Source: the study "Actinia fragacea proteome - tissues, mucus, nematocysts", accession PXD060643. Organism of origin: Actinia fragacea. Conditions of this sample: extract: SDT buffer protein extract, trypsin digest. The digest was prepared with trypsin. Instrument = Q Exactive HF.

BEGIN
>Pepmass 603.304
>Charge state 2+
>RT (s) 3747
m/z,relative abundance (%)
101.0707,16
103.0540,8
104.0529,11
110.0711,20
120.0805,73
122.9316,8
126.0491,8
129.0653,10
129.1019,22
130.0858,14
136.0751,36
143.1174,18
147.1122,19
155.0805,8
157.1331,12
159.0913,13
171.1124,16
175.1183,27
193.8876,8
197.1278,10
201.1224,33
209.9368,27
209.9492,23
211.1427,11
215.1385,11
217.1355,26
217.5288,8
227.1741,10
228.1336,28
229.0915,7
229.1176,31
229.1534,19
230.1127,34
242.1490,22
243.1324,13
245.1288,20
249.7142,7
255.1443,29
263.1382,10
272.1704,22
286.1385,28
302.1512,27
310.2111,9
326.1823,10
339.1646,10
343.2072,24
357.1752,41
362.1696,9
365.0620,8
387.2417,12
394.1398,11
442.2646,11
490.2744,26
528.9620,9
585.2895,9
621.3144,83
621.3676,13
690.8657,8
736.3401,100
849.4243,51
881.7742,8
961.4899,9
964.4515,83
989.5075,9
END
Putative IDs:
  AGLDIDMFAPR (99%)
Chemical formula: C53H84N14O16S
Calculated monoisotopic mass: 1204.5910 Da
Protein match: methylmalonyl-CoA mutase (LOC116299207, A0A6P8I564)
Position in protein: 289-299
Ions assigned: y1 at 175.1183, y2 at 272.1704, y3 at 343.2072, y4 at 490.2744, y5 at 621.3144, y6 at 736.3401, y7 at 849.4243, y8 at 964.4515, b2 at 129.0653, b3 at 242.1490, b4 at 357.1752, b6 at 585.2895, y2-NH3 at 255.1443, y3-NH3 at 326.1823, b4-H2O at 339.1646, a2 at 101.0707, internal GL-CO at 143.1174, internal GL at 171.1124, internal LD-CO at 201.1224, internal LD at 229.1176, internal GLD at 286.1385, internal DMF at 394.1398, M immonium at 104.0529, F immonium at 120.0805